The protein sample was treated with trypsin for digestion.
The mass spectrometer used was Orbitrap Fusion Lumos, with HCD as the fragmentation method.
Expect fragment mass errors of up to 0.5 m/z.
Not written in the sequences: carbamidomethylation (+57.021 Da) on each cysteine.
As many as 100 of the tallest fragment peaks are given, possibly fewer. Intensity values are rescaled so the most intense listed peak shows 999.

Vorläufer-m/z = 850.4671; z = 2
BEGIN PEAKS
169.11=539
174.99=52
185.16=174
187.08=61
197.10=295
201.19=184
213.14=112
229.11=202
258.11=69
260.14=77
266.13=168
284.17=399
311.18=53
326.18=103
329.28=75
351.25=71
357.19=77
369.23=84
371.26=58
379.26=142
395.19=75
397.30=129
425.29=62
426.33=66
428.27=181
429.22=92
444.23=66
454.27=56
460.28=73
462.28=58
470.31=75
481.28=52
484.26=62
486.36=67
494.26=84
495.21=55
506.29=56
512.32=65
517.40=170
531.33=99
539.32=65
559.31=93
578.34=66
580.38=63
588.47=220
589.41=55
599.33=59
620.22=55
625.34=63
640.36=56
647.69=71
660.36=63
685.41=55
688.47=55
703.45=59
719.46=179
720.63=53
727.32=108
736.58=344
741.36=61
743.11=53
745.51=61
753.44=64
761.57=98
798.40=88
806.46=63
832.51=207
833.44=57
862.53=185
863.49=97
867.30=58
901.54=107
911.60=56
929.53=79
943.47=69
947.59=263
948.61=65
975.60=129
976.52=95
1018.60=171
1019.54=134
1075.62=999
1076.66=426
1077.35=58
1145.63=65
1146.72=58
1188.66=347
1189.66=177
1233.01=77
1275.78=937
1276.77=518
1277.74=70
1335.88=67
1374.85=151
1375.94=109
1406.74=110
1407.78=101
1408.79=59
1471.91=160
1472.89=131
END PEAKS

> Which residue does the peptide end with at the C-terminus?
Lysine, K.

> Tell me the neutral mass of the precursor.
1698.920 Da; that is (m/z − 1.00728) times 2.

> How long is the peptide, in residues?
17 amino acid residues.

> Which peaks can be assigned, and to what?
260.14 = y2+, 460.28 = y4+, 517.40 = y5+, 588.47 = y6+, 719.46 = y7+, 832.51 = y8+, 947.59 = y9+, 1018.60 = y10+, 1075.62 = y11+, 1188.66 = y12+, 1275.78 = y13+, 1374.85 = y14+, 1471.91 = y15+, 736.58 = y15++, 229.11 = b2+, 326.18 = b3+, 425.29 = b4+, 512.32 = b5+, 625.34 = b6+, 753.44 = b8+, 929.53 = y9-H2O+, 494.26 = b5-H2O+, 201.19 = a2+, 397.30 = a4+, 484.26 = a5+, 589.41 = y6+ isotope, 720.63 = y7+ isotope, 833.44 = y8+ isotope, 948.61 = y9+ isotope, 1019.54 = y10+ isotope, 1076.66 = y11+ isotope, 1189.66 = y12+ isotope, 1276.77 = y13+ isotope, 1375.94 = y14+ isotope, 1472.89 = y15+ isotope

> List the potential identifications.
VEPVSIGADLMAGSLIK
Match confidence: 0.99
Other candidates: -

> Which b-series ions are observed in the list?
b2, b3, b4, b5, b6 and b8.

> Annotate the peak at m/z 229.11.
m/z 229.11 = b2+; the first 2 residues (VE), charge 1+.

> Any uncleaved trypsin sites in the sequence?
None were missed.